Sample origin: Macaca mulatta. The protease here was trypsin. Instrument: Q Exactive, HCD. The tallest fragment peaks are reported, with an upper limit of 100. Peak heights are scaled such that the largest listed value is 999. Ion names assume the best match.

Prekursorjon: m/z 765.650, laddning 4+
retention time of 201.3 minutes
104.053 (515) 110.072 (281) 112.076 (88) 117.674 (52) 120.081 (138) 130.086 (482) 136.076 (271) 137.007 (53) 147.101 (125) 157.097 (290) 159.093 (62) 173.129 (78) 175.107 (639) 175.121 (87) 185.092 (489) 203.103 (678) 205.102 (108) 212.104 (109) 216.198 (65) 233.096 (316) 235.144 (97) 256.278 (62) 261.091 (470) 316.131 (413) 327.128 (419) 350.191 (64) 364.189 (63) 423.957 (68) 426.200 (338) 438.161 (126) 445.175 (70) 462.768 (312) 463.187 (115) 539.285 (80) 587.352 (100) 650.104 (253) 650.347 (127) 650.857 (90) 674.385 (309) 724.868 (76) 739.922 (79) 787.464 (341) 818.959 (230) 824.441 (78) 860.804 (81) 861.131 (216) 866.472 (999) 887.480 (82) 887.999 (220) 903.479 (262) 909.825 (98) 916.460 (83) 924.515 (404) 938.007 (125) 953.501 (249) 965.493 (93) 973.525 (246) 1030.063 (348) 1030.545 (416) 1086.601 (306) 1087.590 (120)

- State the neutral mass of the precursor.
  In daltons, 3058.571, from (m/z − 1.00728) × 4.

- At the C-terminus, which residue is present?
  Arginine, symbol R.

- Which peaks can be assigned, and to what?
  175.121,y1
587.352,y5
674.385,y6
787.464,y7
924.515,y8
462.768,y8 2+
739.922,y13 2+
818.959,y15 2+
887.480,y16 2+
938.007,y17 2+
973.525,y18 2+
1030.063,y19 2+
1086.601,y20 2+
866.472,y24 3+
203.103,b2
463.187,b4
185.092,b2-H2O
316.131,b3-H2O
445.175,b4-H2O
175.107,a2
205.102,internal TM-CO
212.104,internal PN
233.096,internal TM
261.091,internal ME
327.128,internal PND
426.200,internal PNDV
539.285,internal PNDVI
104.053,Imm-M
110.072,Imm-H

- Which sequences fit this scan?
  1. TTMEPNDVILATHASVDNLLHLSGLLER, probability 0.99

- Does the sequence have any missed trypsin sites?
  No missed cleavages.

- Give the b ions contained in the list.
  b2 and b4.